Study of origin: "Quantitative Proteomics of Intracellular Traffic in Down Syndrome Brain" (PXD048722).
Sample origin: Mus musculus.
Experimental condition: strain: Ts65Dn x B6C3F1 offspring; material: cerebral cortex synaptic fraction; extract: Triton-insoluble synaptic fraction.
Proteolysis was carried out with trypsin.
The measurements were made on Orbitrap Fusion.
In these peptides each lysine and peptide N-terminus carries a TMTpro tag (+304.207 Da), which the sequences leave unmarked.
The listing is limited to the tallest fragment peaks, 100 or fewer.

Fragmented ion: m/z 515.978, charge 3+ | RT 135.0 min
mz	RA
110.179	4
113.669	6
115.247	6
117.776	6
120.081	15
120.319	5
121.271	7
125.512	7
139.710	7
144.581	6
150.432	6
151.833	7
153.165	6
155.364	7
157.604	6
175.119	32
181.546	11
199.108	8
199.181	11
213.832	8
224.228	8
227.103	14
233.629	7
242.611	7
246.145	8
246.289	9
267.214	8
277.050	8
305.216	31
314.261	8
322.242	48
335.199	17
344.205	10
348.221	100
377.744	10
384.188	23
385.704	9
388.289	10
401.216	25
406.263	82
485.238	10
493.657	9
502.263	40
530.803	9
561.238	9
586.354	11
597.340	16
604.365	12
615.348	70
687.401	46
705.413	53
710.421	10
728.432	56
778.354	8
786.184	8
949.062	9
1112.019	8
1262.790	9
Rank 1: TPTTILLTPER, probability 99%
Modified residues: only the fixed ones
Elemental formula: C63[13C]7H121N15[15N]2O21
Explained intensity: 54%
Cleavages seen: 8 of 10
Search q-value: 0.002
Protein: Heat shock 70 kDa protein 12A (Hspa12a, Q8K0U4)
Neutral mass: 1544.912 Da
Stretches of unproven order: P2-T3, P9-E10
Ion assignments:
- 175.119: y1
- 199.108: internal PT
- 227.103: internal PE
- 305.216: whole tag
- 384.188: y3-NH3
- 401.216: y3
- 406.263: b1
- 485.238: y4-NH3
- 502.263: y4
- 586.354: b3-H2O
- 597.340: y5-H2O
- 604.365: b3
- 615.348: y5
- 687.401: b4-H2O
- 705.413: b4
- 710.421: y6-H2O
- 728.432: y6